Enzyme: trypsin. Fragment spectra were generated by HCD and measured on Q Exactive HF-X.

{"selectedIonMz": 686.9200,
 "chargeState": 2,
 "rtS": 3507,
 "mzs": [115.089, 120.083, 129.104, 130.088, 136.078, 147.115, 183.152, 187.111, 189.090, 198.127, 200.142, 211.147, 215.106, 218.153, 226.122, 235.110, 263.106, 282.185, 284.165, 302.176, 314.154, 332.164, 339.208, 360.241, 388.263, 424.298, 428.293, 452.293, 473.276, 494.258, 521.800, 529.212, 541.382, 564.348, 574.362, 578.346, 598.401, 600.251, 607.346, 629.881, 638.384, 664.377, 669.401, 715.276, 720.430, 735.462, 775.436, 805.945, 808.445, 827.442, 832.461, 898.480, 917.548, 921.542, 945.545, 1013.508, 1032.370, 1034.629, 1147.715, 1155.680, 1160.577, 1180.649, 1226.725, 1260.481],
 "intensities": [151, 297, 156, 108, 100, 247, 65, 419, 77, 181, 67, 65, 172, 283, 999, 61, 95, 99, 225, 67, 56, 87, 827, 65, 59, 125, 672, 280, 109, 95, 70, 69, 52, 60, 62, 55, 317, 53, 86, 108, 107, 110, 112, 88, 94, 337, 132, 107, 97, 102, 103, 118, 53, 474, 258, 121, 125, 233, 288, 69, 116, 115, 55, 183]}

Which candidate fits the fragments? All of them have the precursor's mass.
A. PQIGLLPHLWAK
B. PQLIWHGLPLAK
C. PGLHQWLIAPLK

Answer B: PQLIWHGLPLAK.

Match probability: 99%
Matched peaks: 129.104 [y1-H2O], 130.088 [y1-NH3], 147.115 [y1], 183.152 [internal-LP-CO], 198.127 [a2], 200.142 [y2-H2O], 211.147 [internal-LP], 218.153 [y2], 226.122 [b2], 282.185 [internal-PLA], 339.208 [b3], 424.298 [a4], 428.293 [y4], 452.293 [b4], 473.276 [b8++], 494.258 [internal-IWHG], 521.800 [b9++], 541.382 [y5], 574.362 [y10++], 578.346 [b10++], 598.401 [y6], 629.881 [y11-NH3++], 735.462 [y7], 775.436 [b6], 832.461 [b7], 917.548 [a8], 921.542 [y8], 945.545 [b8], 1034.629 [y9], 1147.715 [y10], 1155.680 [b10], 1226.725 [b11]